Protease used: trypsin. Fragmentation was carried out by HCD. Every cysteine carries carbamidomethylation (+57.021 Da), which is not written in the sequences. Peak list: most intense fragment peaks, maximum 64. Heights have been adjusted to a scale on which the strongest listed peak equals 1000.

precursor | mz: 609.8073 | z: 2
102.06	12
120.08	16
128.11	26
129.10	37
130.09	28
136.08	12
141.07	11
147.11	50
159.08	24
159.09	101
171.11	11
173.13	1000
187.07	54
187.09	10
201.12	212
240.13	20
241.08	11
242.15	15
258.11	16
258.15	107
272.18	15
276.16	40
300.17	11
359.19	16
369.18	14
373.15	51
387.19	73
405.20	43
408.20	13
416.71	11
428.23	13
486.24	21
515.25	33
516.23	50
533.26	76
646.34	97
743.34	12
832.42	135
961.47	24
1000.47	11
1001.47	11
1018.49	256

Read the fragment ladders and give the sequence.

The neutral mass of the precursor (m/z 609.8073, 2+) is 1217.600 Da.

The y series is read from the C-terminus and starts from water plus a proton (19.018):
y1 147.11: +128.09 = K
y2 276.16: +129.05 = E
y3 405.20: +129.04 = E
y4 533.26: +128.06 = Q
y5 646.34: +113.08 = L/I
y6 832.42: +186.08 = W
y7 961.47: +129.05 = maybe E
y8 1018.49: +57.02 = G
Mass difference, last y ion to MH+: 200.12 = a gap, perhaps L/I + S, or T + V

b ladder from the N-terminus, baseline proton = 1.007:
b2 201.12: +200.11 = a gap, perhaps L/I + S, or T + V
b3 258.15: +57.03 = G
b4 387.19: +129.04 = maybe E

That gives {200.11}G{129.04}WLQEEK; these steps do not settle the rest. Leu and Ile weigh the same, so both are written L.

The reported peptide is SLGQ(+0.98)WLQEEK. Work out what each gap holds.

Gap 200.11 -> SL (200.116)
Gap 129.04 -> Q(+0.98) (129.043)
The peptide's calculated mass is 1217.593 Da.

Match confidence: 99%
Fragment assignments: 102.06 (imm. E), 129.10 (y1-H2O), 130.09 (y1-NH3), 147.11 (y1), 159.08 (int. GQ(+0.98)-CO), 159.09 (imm. W), 171.11 (int. LG), 173.13 (a2), 187.07 (int. GQ(+0.98)), 201.12 (b2), 240.13 (b3-H2O), 242.15 (int. LQ), 258.11 (int. QE), 258.15 (b3), 272.18 (int. WL-CO), 276.16 (y2), 300.17 (int. WL), 359.19 (a4), 369.18 (b4-H2O), 373.15 (int. GQ(+0.98)W), 387.19 (b4), 405.20 (y3), 408.20 (y6-NH3^2), 416.71 (y6^2), 428.23 (int. WLQ), 486.24 (int. LGQ(+0.98)W), 515.25 (y4-H2O), 516.23 (y4-NH3), 533.26 (y4), 646.34 (y5), 832.42 (y6), 961.47 (y7), 1000.47 (y8-H2O), 1001.47 (y8-NH3), 1018.49 (y8)